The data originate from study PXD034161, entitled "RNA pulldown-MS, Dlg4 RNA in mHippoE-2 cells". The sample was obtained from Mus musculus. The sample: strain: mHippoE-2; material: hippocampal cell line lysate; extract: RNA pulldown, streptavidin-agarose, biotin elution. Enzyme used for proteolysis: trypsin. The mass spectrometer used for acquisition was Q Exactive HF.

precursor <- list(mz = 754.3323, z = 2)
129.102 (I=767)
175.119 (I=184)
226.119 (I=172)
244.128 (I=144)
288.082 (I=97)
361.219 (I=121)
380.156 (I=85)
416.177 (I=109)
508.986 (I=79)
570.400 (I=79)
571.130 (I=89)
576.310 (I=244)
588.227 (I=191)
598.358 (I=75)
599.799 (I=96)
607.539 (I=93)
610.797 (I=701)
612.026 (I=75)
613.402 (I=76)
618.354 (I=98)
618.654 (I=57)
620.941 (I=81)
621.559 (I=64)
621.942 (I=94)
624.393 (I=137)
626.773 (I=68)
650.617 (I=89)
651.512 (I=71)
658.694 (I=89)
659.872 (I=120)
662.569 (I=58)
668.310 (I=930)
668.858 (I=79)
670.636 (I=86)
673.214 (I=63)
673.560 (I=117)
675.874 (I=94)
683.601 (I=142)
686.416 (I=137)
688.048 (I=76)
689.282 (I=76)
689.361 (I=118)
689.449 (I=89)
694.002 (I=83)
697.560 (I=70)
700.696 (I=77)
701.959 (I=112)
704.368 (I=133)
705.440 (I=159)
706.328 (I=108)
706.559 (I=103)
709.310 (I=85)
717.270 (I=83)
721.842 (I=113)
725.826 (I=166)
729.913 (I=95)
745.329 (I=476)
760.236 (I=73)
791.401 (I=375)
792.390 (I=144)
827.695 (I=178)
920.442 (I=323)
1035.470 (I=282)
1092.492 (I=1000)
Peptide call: GN[Deamidated]DKGDESQSQSVR 0.99
Mods: deamidation on N2
Precursor mass error: -3.0 ppm
Matched intensity: 52%
Bonds covered: 11 of 13
Source protein: Target of EGR1 protein 1 (Toe1, Q9D2E2)
Organism: Mus musculus
Labelled peaks: {"175.119": "y1", "244.128": "internal DK", "288.082": "b3", "361.219": "y3", "416.177": "b4", "576.310": "y5", "588.227": "b6", "610.797": "y11^2+", "668.310": "y12^2+", "704.368": "y6", "717.270": "b7", "725.826": "y13^2+", "745.329": "p-H2O^2+", "791.401": "y7", "920.442": "y8", "1035.470": "y9", "1092.492": "y10"}